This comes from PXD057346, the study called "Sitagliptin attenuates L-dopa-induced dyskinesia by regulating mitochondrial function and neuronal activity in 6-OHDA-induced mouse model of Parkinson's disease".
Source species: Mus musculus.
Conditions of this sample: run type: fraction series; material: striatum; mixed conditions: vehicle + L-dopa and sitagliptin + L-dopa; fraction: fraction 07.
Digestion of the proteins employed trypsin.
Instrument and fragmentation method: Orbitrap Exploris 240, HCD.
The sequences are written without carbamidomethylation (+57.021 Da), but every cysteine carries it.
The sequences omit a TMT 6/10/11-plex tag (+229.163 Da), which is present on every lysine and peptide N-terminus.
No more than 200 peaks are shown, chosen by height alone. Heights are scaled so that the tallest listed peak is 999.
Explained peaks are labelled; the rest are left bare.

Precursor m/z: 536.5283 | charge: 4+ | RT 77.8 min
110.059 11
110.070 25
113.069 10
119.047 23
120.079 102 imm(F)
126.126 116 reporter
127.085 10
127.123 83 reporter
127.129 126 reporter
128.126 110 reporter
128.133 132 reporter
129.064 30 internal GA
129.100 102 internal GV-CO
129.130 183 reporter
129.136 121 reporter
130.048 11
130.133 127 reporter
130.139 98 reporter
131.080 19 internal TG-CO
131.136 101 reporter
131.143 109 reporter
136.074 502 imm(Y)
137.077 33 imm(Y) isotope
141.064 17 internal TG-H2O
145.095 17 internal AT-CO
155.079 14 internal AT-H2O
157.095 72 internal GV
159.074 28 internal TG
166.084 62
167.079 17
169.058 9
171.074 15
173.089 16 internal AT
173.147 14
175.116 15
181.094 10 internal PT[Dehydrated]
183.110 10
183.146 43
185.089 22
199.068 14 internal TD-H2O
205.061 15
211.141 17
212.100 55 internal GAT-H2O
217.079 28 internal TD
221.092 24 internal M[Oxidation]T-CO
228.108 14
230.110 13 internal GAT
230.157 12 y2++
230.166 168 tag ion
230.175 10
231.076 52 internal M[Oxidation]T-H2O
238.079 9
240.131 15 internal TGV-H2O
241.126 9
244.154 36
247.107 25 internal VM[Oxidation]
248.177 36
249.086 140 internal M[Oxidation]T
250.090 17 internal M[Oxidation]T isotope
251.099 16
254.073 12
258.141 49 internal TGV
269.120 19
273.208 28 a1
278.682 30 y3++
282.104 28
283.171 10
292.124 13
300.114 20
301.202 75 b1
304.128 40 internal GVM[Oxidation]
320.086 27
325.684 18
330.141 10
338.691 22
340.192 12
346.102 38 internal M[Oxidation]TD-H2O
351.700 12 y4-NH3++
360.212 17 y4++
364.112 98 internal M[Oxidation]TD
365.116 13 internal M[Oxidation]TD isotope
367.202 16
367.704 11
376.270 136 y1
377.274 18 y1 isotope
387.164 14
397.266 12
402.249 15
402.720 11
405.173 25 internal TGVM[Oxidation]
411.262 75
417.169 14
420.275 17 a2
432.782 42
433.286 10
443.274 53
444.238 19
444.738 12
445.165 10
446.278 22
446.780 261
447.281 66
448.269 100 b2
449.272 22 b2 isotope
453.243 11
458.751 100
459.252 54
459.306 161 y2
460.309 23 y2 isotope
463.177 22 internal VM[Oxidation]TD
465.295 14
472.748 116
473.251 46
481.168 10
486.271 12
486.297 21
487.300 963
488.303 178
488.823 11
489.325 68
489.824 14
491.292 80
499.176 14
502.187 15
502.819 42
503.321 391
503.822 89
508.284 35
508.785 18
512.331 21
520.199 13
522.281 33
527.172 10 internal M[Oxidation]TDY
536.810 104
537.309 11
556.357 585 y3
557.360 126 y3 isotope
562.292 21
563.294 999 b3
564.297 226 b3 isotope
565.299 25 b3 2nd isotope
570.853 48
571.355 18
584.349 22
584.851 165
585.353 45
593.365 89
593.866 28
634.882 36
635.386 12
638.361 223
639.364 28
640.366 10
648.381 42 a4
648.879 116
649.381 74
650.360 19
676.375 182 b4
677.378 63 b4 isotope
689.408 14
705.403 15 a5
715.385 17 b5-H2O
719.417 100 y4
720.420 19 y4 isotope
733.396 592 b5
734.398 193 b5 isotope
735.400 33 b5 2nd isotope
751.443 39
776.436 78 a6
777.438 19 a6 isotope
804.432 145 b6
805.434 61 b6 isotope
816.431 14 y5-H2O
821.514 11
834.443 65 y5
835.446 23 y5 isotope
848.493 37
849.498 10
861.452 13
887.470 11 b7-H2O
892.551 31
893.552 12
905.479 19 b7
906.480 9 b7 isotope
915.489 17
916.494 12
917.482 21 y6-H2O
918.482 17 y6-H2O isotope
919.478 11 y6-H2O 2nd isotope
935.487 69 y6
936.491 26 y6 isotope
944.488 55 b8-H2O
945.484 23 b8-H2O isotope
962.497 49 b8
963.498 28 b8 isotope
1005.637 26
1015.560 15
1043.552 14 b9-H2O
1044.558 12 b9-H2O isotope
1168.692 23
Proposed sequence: AFDLGATGVM[Oxidation]TDYPT[Dehydrated]K (90%)
Modified residues: oxidation on M10 and dehydration on T15; Chemical formula: C91[13C]8H153N19[15N]2O29S; Calculated monoisotopic mass: 2142.1073 Da; Precursor error: -10.8 ppm; Matched intensity: 61%; Backbone bonds with an ion: 14 of 15; Protein match: Lysophospholipase D GDPD1 (Gdpd1, Q9CRY7)